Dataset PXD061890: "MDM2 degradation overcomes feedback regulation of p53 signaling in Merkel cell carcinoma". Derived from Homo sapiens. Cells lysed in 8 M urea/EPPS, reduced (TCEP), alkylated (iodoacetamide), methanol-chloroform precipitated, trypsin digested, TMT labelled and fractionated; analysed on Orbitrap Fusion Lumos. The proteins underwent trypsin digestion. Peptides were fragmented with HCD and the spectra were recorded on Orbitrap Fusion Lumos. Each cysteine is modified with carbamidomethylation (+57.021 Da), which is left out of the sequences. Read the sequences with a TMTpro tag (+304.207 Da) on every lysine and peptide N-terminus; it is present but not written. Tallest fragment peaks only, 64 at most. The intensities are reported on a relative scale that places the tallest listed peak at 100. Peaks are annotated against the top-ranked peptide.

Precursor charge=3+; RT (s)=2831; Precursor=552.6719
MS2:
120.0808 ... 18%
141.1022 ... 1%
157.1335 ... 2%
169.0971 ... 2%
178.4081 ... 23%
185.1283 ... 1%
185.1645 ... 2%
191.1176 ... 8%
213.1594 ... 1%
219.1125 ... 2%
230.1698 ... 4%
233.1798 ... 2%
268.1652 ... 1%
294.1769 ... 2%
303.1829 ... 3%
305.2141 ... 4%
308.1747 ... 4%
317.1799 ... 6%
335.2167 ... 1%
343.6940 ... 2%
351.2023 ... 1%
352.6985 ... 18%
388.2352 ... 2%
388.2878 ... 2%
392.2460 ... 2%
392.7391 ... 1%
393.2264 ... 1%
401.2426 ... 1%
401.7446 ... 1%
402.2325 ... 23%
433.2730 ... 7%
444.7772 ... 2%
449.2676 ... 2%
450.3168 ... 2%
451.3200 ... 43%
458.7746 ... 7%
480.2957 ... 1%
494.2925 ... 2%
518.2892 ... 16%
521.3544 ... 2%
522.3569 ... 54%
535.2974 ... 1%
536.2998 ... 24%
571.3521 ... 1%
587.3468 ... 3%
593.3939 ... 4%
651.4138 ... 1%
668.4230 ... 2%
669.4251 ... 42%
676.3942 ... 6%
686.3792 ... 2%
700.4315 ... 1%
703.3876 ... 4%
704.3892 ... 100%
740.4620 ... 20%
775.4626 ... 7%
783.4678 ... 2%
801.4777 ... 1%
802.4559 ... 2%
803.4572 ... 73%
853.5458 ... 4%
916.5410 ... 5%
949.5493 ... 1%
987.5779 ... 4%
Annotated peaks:
451.3200 y1
522.3569 y2
669.4251 y3
335.2167 y3++
740.4620 y4
853.5458 y5
392.2460 b1
449.2676 b2
536.2998 b3
704.3892 b5
803.4572 b6
916.5410 b7
987.5779 b8
651.4138 y3-H2O
518.2892 b3-H2O
686.3792 b5-H2O
676.3942 a5
775.4626 a6
141.1022 PA-CO internal
157.1335 LA-CO internal
169.0971 PA internal
185.1283 LA internal
185.1645 VL-CO internal
191.1176 AF-CO internal
213.1594 VL internal
219.1125 AF internal
268.1652 PAV internal
120.0808 F immonium
305.2141 whole tag
Best candidate: SGSPAVLAFAK
Probability correct: 99%
Modifications: only the fixed ones | Precursor error: +2.1 ppm | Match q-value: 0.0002 | Protein: Nuclear pore membrane glycoprotein 210 (NUP210, Q8TEM1) | Protein positions: 1725-1735 | Species: Homo sapiens | Residues whose order the peaks leave open: P4-A5
Probable second peptide in the scan: QPGITFIAAK, charge 3, m/z 552.01; its peaks: b3 587.3468, y3 593.3939, b4 700.4315, b5 801.4777